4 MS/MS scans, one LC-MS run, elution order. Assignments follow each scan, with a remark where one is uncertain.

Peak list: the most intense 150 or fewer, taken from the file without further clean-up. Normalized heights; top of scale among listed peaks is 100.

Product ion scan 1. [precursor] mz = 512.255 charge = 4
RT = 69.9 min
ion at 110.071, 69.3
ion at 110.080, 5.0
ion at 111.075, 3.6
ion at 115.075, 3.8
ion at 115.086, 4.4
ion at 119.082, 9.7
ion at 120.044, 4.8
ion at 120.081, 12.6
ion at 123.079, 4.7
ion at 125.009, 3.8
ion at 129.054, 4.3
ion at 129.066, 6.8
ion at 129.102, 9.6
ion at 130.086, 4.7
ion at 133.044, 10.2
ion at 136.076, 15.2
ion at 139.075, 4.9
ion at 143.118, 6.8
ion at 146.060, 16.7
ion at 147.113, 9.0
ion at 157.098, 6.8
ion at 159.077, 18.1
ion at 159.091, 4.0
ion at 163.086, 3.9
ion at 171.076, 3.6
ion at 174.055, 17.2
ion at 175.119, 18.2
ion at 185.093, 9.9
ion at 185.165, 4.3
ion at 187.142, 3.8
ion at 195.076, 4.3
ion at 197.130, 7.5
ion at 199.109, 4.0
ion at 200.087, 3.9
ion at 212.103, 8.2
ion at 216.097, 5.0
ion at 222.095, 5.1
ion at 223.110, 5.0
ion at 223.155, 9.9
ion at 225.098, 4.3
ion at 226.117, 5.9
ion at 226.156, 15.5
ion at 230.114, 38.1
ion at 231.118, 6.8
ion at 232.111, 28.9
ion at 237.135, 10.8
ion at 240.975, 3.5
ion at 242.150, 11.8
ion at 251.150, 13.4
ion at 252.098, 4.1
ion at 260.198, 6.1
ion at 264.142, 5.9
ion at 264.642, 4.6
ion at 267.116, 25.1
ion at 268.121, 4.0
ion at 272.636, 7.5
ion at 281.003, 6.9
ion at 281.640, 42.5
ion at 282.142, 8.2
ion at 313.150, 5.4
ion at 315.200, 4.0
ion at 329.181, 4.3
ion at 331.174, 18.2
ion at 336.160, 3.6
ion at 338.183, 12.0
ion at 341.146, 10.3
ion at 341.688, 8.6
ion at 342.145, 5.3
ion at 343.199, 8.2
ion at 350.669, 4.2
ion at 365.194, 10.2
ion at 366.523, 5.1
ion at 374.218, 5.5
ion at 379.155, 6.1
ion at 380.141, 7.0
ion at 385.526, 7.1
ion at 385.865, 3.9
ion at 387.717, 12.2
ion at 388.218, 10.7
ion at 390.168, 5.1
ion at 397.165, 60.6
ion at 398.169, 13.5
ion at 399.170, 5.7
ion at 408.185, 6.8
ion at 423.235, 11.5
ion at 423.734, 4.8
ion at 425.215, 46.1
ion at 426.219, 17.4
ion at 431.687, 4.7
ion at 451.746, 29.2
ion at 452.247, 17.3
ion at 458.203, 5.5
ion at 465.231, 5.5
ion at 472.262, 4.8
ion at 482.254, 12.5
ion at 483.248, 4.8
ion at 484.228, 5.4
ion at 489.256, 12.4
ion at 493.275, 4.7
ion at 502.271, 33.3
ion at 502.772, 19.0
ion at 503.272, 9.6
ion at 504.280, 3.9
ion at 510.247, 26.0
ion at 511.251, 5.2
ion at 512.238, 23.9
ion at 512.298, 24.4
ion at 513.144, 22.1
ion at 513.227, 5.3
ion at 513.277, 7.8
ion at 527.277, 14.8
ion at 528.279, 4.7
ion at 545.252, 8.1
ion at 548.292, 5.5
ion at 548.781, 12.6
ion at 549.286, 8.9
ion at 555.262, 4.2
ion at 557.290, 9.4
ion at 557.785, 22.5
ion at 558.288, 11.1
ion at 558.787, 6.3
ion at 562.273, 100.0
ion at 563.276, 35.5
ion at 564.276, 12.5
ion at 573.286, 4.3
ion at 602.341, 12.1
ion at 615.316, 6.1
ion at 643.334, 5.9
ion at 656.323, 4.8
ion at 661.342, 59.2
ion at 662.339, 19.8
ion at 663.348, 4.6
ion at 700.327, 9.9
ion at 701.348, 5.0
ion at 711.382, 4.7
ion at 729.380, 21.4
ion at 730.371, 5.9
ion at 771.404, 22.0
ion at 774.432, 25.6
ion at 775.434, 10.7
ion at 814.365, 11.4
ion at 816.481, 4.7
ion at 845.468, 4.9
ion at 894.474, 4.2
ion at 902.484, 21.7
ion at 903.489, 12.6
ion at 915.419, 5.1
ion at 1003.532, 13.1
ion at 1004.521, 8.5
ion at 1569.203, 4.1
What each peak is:
y1 +R: 175.119
y2 +Y: 338.183
y3 +S: 425.215
y4 +H: 562.273
y4++: 281.640
y5 +V: 661.342
y5++: 331.174
y6 +L: 774.432
y6++: 387.717
y7 +A: 845.468
y7++: 423.235
y8 +G: 902.484
y8++: 451.746
y9 +T: 1003.532
y9++: 502.271
b3 +C(+57.02)VH: 397.165
b4 +I: 510.247
b5 +W(+3.99): 700.327
b5++: 350.669
b6 +N: 814.365
b7 +T: 915.419
y3-NH3: 408.185
y4-NH3: 545.252
y4-H2O++: 272.636
y5-H2O: 643.334
y10-H2O++: 557.290
y10-NH3++: 557.785
b3-H2O: 379.155
a1: 133.044
a2: 232.111
a4: 482.254
int. GA: 129.066
int. TG: 159.077
int. TQ-H2O: 212.103
int. NT: 216.097
int. HI-CO: 223.155
int. HS: 225.098
int. TQ: 230.114
int. VH: 237.135
int. GAL: 242.150
int. HI: 251.150
int. TGAL: 343.199
imm(H): 110.071
imm(Y): 136.076
imm(W): 159.091
imm(H) 13C: 111.075
int. TQ 13C: 231.118
y4++ 13C: 282.142
y6++ 13C: 388.218
b3 13C: 398.169
b3 13C2: 399.170
y7++ 13C: 423.734
y3 13C: 426.219
y8++ 13C: 452.247
y9++ 13C: 502.772
y9++ 13C2: 503.272
b4 13C: 511.251
y10-NH3++ 13C: 558.288
y10-NH3++ 13C2: 558.787
y4 13C: 563.276
y4 13C2: 564.276
y6 13C: 775.434
y8 13C: 903.489
Best candidate: C(+57.02)VHIW(+3.99)NTQTGALVHSYR
Chance of being right: 0.90
Other possibilities: nothing close
Elemental formula: C89H136N28O26S; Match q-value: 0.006; Species: Mus musculus

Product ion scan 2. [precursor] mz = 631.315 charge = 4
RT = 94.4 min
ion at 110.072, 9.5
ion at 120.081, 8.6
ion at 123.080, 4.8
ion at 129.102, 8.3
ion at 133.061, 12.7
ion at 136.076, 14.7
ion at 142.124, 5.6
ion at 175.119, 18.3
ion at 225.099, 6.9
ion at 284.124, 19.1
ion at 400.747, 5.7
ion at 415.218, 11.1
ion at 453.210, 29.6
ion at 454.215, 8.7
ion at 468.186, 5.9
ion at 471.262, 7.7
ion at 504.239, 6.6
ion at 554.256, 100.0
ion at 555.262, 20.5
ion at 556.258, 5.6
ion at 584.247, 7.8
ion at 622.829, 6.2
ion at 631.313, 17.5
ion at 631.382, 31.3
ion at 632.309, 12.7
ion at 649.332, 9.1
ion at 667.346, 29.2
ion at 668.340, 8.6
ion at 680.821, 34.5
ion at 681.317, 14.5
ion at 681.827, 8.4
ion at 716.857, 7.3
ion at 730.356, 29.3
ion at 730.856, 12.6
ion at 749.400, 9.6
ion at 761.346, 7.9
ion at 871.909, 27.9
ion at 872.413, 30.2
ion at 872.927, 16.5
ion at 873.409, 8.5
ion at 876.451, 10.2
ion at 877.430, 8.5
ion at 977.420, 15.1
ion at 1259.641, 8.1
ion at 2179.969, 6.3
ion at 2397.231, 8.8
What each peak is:
y1 +R: 175.119
y3 +YD: 453.210
y4 +T: 554.256
y5 +L: 667.346
b5: 584.247
b12++: 680.821
b13++ +V: 730.356
b16++ +PAD: 871.909
y5-H2O: 649.332
y7-H2O: 877.430
y11-H2O: 1259.641
a5: 556.258
precursor++++: 631.313
int. PAD: 284.124
imm(H): 110.072
imm(Y): 136.076
y3 13C: 454.215
y4 13C: 555.262
b12++ 13C: 681.317
b13++ 13C: 730.856
b16++ 13C: 872.413
Best candidate: M(+15.99)LN(+0.98)HAPSVQIHDVPADLLTYDR
Chance of being right: 0.75
Other possibilities: another sequence or form (confidence 0.25)

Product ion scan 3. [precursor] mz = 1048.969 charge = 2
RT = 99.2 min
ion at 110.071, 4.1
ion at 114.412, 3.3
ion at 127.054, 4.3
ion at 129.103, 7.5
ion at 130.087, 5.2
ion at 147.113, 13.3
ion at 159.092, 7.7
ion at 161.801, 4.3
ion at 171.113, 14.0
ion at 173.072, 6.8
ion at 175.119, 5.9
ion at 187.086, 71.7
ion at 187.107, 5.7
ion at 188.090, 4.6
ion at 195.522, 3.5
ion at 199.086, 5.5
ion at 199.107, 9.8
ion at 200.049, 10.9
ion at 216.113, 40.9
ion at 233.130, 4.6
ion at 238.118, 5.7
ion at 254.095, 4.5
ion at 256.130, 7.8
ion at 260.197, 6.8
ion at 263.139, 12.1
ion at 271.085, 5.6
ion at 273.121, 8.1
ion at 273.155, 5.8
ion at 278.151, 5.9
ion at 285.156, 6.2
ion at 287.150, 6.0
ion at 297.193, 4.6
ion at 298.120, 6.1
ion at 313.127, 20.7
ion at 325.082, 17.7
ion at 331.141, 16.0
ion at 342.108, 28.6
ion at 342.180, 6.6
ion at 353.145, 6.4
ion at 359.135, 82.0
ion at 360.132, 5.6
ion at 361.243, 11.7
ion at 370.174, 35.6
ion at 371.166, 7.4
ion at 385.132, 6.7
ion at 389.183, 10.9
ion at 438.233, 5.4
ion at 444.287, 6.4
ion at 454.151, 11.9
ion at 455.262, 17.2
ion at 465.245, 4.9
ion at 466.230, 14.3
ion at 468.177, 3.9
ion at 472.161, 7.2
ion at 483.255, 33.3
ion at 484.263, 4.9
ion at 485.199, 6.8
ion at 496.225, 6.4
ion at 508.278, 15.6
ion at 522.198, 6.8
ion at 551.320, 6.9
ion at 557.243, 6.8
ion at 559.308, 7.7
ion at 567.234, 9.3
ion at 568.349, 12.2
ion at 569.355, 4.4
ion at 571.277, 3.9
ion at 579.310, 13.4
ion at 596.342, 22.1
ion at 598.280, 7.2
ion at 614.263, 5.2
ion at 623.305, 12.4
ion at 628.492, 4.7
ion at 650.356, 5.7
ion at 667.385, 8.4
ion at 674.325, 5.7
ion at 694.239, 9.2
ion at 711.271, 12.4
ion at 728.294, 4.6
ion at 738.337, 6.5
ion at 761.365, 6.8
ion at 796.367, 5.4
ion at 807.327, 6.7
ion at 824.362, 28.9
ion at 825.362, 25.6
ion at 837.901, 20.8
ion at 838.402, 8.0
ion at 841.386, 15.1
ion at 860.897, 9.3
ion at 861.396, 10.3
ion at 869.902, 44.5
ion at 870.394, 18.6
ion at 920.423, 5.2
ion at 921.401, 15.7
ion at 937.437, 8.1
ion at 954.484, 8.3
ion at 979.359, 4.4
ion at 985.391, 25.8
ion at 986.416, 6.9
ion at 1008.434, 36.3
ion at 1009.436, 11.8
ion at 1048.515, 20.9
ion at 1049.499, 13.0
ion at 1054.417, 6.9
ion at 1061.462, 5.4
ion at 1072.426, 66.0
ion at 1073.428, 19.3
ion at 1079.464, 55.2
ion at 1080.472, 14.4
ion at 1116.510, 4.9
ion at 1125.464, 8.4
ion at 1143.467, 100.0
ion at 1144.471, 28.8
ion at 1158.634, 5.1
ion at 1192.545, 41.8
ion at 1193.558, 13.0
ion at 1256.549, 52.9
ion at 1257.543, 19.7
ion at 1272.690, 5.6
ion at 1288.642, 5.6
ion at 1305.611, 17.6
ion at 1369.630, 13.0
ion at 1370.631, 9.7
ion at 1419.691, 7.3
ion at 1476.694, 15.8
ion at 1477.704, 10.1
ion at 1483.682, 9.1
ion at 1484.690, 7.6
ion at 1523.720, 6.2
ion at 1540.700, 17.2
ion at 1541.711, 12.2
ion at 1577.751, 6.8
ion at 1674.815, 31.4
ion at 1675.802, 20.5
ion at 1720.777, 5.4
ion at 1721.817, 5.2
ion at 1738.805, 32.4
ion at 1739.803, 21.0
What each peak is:
y1 +K: 147.113
y2 +L: 260.197
y3 +T: 361.243
y4 +M(+15.99): 508.278
y5 +D: 623.305
y6 +D: 738.337
y8 +C(+57.02)S: 985.391
y9 +S: 1072.426
y10 +A: 1143.467
y11 +L: 1256.549
y12 +L: 1369.630
y13 +N: 1483.682
y14 +G: 1540.700
y16 +PT: 1738.805
y16++: 869.902
b2 +WD(+57.02): 359.135
b4 +PT: 557.243
b5 +G: 614.263
b6 +N: 728.294
b7 +L: 841.386
b8 +L: 954.484
y1-H2O: 129.103
y1-NH3: 130.087
y5-CH4SO: 559.308
y7-CH4SO: 761.365
y8-CH4SO: 921.401
y9-CH4SO: 1008.434
y9-H2O: 1054.417
y10-CH4SO: 1079.464
y10-H2O: 1125.464
y11-CH4SO: 1192.545
y14-CH4SO: 1476.694
y15-CH4SO: 1577.751
y16-H2O: 1720.777
y16-CH4SO++: 837.901
y16-H2O++: 860.897
b6-NH3: 711.271
b7-NH3: 824.362
b8-NH3: 937.437
a2: 331.141
int. PT-CO: 171.113
int. PT: 199.107
int. PTG-H2O: 238.118
int. PTG: 256.130
int. TGN: 273.121
int. GNL: 285.156
int. PTGN: 370.174
int. PTGNL: 483.255
int. PTGNLL: 596.342
imm(W): 159.092
int. PTGNL 13C: 484.263
b7-NH3 13C: 825.362
y16-CH4SO++ 13C: 838.402
y16-H2O++ 13C: 861.396
y9-CH4SO 13C: 1009.436
y9 13C: 1073.428
y10-CH4SO 13C: 1080.472
y10 13C: 1144.471
y11-CH4SO 13C: 1193.558
y11 13C: 1257.543
y12 13C: 1370.631
y14-CH4SO 13C: 1477.704
y13 13C: 1484.690
y14 13C: 1541.711
y16 13C: 1739.803
Best candidate: WD(+57.02)PTGNLLASC(+57.02)SDDM(+15.99)TLK
Chance of being right: 0.60
Other possibilities: (+57.02)-WDPTGNLLASC(+57.02)SDDM(+15.99)TLK (confidence 0.15); another sequence or form (confidence 0.25)
These differ only in where the modification sits.

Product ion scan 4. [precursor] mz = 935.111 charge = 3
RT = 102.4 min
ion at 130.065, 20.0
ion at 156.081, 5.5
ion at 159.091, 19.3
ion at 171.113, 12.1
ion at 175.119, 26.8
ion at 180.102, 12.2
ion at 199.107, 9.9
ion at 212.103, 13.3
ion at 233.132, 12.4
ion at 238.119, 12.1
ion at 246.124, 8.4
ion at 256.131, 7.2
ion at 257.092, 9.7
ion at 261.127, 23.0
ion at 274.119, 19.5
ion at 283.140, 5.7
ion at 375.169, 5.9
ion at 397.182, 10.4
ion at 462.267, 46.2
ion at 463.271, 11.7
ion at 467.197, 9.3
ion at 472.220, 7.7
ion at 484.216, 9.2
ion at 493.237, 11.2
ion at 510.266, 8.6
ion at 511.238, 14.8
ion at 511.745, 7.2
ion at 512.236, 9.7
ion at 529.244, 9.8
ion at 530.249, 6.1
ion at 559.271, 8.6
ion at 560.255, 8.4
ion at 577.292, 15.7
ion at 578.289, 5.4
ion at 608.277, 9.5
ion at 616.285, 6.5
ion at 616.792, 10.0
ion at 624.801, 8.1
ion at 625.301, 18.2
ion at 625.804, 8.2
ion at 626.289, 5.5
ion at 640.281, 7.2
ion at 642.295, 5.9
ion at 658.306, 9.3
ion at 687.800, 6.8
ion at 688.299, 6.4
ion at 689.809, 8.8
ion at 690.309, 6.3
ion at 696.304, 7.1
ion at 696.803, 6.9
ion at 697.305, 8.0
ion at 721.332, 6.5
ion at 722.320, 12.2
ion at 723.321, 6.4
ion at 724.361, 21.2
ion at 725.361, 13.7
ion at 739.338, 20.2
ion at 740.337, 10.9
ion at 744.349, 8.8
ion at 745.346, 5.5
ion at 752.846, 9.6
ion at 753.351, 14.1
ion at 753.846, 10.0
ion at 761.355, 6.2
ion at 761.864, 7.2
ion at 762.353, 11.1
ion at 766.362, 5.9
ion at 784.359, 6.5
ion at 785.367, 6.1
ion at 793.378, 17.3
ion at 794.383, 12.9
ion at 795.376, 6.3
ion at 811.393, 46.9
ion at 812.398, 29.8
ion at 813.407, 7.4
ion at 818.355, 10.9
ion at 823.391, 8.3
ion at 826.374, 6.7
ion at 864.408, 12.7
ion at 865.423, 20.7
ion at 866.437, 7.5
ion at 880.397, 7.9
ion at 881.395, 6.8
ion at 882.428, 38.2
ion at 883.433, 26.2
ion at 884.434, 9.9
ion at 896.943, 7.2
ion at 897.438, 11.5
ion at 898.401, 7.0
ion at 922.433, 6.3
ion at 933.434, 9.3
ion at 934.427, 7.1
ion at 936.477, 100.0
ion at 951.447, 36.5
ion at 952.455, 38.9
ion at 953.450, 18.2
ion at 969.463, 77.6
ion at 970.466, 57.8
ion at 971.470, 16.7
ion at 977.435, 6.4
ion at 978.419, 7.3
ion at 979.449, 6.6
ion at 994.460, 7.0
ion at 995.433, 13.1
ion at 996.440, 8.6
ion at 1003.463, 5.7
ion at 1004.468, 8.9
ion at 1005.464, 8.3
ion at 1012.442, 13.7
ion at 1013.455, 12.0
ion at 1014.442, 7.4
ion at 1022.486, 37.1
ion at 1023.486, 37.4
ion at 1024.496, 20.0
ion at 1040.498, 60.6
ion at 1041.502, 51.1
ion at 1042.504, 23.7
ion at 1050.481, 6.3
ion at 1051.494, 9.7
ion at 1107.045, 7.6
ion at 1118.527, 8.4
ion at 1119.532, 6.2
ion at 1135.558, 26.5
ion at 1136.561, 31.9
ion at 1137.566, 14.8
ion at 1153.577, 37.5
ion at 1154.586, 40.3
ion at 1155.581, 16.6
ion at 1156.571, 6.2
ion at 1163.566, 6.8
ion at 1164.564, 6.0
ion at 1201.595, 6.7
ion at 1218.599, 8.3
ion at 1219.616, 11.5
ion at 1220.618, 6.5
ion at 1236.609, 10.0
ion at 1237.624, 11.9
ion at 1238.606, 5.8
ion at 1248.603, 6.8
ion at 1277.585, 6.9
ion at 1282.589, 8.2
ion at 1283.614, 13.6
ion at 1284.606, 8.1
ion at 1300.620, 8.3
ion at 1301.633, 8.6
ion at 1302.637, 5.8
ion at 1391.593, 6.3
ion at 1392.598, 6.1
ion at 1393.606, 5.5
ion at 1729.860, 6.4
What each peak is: nothing assigned
Best candidate: no peptide assigned

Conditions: Derived from Mus musculus. The proteins were cleaved with trypsin. How were the ions fragmented? By HCD.